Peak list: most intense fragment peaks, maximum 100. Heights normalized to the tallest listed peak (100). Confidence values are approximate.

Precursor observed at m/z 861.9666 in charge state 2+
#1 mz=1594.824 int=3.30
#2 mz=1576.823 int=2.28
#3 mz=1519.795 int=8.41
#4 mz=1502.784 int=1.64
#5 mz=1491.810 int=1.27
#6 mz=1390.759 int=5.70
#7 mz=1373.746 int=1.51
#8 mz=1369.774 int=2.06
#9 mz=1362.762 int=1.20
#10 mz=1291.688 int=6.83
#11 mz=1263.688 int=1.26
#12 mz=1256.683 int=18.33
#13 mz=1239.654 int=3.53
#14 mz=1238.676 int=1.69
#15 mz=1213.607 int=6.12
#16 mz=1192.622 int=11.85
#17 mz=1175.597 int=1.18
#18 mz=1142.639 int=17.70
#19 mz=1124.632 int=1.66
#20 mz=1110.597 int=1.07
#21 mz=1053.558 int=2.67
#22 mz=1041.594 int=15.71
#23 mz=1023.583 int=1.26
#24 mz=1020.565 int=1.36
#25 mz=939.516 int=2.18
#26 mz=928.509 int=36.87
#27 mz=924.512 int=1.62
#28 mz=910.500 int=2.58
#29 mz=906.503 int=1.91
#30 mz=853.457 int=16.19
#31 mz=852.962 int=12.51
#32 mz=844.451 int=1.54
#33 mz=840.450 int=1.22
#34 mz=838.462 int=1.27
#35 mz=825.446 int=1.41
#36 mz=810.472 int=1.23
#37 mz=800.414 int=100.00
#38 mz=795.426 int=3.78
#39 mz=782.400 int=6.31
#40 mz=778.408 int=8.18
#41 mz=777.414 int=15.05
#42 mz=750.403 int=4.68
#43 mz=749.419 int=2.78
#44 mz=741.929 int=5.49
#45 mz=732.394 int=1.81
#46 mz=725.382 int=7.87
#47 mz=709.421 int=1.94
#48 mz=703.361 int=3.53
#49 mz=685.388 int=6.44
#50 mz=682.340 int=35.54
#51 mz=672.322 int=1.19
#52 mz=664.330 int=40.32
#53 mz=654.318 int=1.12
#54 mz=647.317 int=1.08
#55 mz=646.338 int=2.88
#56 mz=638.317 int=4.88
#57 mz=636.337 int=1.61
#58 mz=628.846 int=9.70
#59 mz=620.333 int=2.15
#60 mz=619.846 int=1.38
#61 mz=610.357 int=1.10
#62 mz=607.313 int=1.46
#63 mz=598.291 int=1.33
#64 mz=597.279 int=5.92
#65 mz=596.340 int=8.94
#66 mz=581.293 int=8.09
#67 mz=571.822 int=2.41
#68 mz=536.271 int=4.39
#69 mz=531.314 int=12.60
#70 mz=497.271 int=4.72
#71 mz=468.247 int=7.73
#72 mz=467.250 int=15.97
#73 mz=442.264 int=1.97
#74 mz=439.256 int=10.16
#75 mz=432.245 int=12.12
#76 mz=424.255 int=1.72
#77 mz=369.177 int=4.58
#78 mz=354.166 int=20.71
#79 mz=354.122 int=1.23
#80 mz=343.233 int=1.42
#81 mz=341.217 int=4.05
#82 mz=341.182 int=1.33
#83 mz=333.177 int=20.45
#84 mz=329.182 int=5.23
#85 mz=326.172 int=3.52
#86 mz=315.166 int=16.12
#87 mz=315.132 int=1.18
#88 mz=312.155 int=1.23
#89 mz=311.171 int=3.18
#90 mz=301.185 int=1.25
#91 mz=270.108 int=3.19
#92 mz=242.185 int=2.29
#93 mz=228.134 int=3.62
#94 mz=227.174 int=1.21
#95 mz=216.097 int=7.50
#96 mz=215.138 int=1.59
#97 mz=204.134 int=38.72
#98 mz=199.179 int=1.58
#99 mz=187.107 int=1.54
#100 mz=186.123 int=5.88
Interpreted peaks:
204.134 y_2 +GK
333.177 y_3 +E
432.245 y_4 +V
531.314 y_5 +V
646.338 y_6 +D
703.361 y_7 +G
800.414 y_8 +P
928.509 y_9 +K
1041.594 y_10 +L
1142.639 y_11 +T
571.822 y_11 2+
1256.683 y_12 +N
628.846 y_12 2+
1369.774 y_13 +L
685.388 y_13 2+
741.929 y_14 2+ +L
354.166 b_3 +[Gln->pyro-Glu]-QEL
467.250 b_4 +L
581.293 b_5 +N
682.340 b_6 +T
795.426 b_7 +L
1020.565 b_9 +KP
1192.622 b_11 +GD
1291.688 b_12 +V
1390.759 b_13 +V
1519.795 b_14 +E
1576.823 b_15 +G
186.123 y_2-H2O
187.107 y_2-NH3
315.166 y_3-H2O
782.400 y_8-H2O
910.500 y_9-H2O
1023.583 y_10-H2O
1124.632 y_11-H2O
1238.676 y_12-H2O
1239.654 y_12-NH3
619.846 y_12-H2O 2+
620.333 y_12-NH3 2+
664.330 b_6-H2O
777.414 b_7-H2O
1175.597 b_11-NH3
1502.784 b_14-NH3
326.172 a_3
439.256 a_4
1263.688 a_12
1362.762 a_13
1491.810 a_14
852.962 precursor-H2O 2+
853.457 precursor-NH3 2+
199.179 int. LL-CO
215.138 int. TL
216.097 int. NT
227.174 int. LL
228.134 int. LN
242.185 int. LK
270.108 int. PGD
311.171 int. LNT-H2O
329.182 int. LNT
341.217 int. LLN
343.233 int. TLK
369.177 int. PGDV
442.264 int. LLNT
468.247 int. PGDVV
First choice: [Gln->pyro-Glu]-QELLNTLKPGDVVEGK
Estimated confidence: 99%
Also possible: -
Mods: cyclisation to pyroglutamate on the N-terminus
Molecular formula: C76H127N19O26
Monoisotopic mass: 1721.9200 Da
Precursor mass error: -0.8 ppm
Explained intensity: 86%
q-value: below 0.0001
Order not fixed by the main ion series: Q1-E2

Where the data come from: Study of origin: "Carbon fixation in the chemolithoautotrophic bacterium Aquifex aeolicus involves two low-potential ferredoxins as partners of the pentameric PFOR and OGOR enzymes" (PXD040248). Sample: Aquifex aeolicus. Conditions of this sample: strain: VF5; material: cells; medium: SME mineral medium with thiosulfate under H2/CO2; time: late exponential phase; extract: total protein extract (5% SDS), S-Trap digestion. The proteins underwent trypsin digestion. Acquired on Q Exactive with HCD.